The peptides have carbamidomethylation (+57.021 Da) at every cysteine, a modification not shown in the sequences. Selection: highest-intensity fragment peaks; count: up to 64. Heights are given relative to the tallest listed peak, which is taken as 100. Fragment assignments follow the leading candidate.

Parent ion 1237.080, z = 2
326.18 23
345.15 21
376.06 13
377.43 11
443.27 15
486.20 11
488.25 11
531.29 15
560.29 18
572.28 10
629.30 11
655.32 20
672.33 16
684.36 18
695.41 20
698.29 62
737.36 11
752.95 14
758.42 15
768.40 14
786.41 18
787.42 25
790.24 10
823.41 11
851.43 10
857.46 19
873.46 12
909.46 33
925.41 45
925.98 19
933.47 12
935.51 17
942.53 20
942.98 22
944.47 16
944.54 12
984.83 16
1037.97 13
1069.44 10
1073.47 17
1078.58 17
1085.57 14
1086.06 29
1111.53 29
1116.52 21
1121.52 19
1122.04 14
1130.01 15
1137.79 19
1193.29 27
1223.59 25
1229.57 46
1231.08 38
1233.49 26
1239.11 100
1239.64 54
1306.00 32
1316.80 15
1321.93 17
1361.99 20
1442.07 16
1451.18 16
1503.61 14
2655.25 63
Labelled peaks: y3 +LGH at 326.18, y6 +PDC at 698.29, y8 +LN at 925.41, y13 at 1503.61, y19^2 at 1037.97, y20^2 +A at 1073.47, y21^2 +L at 1130.01, b8 at 786.41, b9 +A at 857.46, y21-NH3^2 at 1121.52, b7-H2O at 655.32, b8-H2O at 768.40, a8 at 758.42, PDCL internal at 486.20
Candidates: {"LTLACGGIALNSFDDLNPDCLGH": "90%"}
Modified residues: only the fixed ones | Theoretical neutral mass: 2472.1413 Da | Share of listed intensity explained: 22% | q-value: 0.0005 | Protein: T-complex protein 1 subunit zeta (Cct6a, P80317) | Location: 324-346 | Specificity: one end was not made by the enzyme | Order not shown by the fragments: L1-T2, C5-I8, N11-D15, L16-N17, P18-C20, L21-H23

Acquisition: Origin (species): Mus musculus. Conditions of this sample: treatment: proximity-dependent biotinylation of Lima1 interactors; extract: anti-biotin antibody enrichment of biotinylated peptides. Proteins were subjected to digestion with trypsin. The data come from timsTOF Pro. Fragment m/z values are singly charged equivalents where a charge could be assigned, and as recorded otherwise.